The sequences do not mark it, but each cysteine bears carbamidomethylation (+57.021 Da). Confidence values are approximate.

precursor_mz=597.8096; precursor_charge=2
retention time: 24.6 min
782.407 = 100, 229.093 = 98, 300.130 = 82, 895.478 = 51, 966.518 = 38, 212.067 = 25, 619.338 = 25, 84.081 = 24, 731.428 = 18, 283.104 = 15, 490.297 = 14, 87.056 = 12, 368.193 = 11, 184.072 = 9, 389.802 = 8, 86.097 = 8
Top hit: NNAIYEK[GG]TK
Probability correct: 55%
Lower-ranked matches: NNAIYEKTK[GG], 45%
These differ only in where the modification sits.
Source protein: Transforming growth factor beta-1 proprotein (Tgfb1, P04202) | Protein positions: 117-125 | Neutral mass: 1193.605 Da
Annotation under the best match: K-NH3 immonium (84.081), L/I immonium (86.097), a1 (87.056), b2-NH3 (212.067), b2 (229.093), b3-NH3 (283.104), b3 (300.130), y3 (490.297), y4 (619.338), y5 (782.407), y6 (895.478), y7 (966.518)

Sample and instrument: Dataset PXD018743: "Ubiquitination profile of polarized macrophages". The sample was prepared from Mus musculus. The sample: material: macrophages; treatment: interleukin-4; extract: K-ε-GG ubiquitin remnant peptide enrichment. The protease used was trypsin. Run on Q Exactive, fragmented with HCD.